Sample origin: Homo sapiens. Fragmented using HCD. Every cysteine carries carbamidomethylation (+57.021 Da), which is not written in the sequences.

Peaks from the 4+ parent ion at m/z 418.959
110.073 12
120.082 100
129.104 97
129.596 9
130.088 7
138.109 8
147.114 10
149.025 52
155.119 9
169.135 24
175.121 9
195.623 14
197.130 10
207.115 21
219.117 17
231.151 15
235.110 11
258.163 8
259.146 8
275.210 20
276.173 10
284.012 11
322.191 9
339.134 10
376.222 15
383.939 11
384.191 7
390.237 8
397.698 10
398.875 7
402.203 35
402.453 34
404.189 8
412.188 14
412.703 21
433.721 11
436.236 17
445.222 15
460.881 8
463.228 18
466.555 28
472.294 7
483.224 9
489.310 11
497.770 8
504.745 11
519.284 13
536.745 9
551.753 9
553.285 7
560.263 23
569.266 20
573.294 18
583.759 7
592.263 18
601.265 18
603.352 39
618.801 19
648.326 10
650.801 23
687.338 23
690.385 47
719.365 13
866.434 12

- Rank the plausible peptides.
  KFPVEM(ox)THNHNFR (99%)

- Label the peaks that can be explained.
  immonium H at 110.073, immonium F at 120.082, y1 at 175.121, b2-H2O at 258.163, b2-NH3 at 259.146, b2 at 276.173, y2 at 322.191, y6-NH3++ at 404.189, y6++ at 412.703, y3 at 436.236, y7++ at 463.228, y11+++ at 466.555, b4 at 472.294, y8-CH4SO++ at 504.745, y8++ at 536.745, y9-CH4SO++ at 569.266, y4 at 573.294, y9-H2O++ at 592.263, y9++ at 601.265, y10-CH4SO++ at 618.801, y10++ at 650.801, y5 at 687.338
Apparently also in the isolation window: FSNISAAK (2+), giving y1 at 147.114, b2 at 235.110, y4 at 376.222, y5 at 489.310, y6 at 603.352, y7 at 690.385